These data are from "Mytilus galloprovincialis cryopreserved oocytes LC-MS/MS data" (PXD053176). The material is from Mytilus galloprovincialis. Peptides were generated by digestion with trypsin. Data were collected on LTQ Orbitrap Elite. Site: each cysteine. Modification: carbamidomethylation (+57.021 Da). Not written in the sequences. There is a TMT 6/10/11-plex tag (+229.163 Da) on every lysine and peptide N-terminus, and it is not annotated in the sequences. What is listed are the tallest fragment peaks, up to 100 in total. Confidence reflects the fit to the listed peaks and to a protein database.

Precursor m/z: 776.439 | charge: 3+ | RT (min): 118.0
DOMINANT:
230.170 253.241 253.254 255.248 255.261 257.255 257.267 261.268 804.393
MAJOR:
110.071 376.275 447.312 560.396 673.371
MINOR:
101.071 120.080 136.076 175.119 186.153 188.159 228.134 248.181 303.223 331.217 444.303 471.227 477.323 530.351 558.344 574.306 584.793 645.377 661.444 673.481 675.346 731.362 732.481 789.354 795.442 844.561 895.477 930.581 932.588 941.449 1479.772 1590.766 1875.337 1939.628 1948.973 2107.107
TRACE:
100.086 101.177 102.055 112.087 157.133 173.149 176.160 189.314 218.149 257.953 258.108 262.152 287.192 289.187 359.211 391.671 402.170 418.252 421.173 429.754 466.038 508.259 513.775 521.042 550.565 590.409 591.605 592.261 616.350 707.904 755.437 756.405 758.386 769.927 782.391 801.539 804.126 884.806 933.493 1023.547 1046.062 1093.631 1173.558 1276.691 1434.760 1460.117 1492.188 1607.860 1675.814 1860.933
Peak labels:
376.275,y1+
477.323,y2+
590.409,y3+
661.444,y4+
732.481,y5+
932.588,y7+
359.211,b1+
574.306,b3+
675.346,b4+
804.393,b5+
941.449,b6+
471.227,b6++
584.793,b8++
287.192,y3-NH3++
331.217,a1+
418.252,a2+
101.071,immonium Q
102.055,immonium E
110.071,immonium H
230.170,tag ion
Best hit: ESQTEHINNISLAALTK
Confidence: 0.99
Chemical formula: C95[13C]8H173N25[15N]2O33; Calculated monoisotopic mass: 2326.2898 Da; Share of listed intensity explained: 25%; Bonds covered: 12 of 16; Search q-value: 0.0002; Measured neutral mass: 2326.295 Da; Stretches of unproven order: S2-Q3, I7-N8, N9-I10, S11-L12